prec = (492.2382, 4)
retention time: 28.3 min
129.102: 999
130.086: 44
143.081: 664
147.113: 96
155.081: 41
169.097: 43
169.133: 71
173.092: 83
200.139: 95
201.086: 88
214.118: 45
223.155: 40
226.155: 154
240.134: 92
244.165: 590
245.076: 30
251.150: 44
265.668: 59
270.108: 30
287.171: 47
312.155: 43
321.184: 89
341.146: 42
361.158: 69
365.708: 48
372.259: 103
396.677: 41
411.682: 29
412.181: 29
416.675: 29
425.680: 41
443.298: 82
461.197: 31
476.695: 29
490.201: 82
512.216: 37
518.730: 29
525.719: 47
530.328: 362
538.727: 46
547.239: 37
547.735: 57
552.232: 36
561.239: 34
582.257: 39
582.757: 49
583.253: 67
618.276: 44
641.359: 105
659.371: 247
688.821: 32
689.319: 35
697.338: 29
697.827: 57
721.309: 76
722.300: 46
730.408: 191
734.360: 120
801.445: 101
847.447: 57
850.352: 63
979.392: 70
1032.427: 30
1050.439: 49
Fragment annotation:
y1-H2O 129.102
y1-NH3 130.086
b2 143.081
y1 147.113
internal AT-H2O 155.081
internal AT 173.092
internal AK 200.139
internal EA 201.086
b3 214.118
y2-H2O 226.155
y2 244.165
y5++ 265.668
internal SAK 287.171
y6-H2O++ 321.184
y7++ 365.708
y3 372.259
y4 443.298
b10++ 518.730
y5 530.328
b11++ 583.253
y6-H2O 641.359
y6 659.371
y13-H2O++ 688.821
y13-H2O++ M+1 689.319
y13++ 697.827
y7 730.408
y8 801.445
Possible identities:
1. AAATEKPVDEEAAESAKPK and an aluminium ion in place of three protons (+23.958 Da), position not fixed by the fragments: 0.90

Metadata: Sample origin: Marchantia polymorpha. Protein cleavage by trypsin. The spectra come from Orbitrap Exploris 480, and fragmentation was by HCD.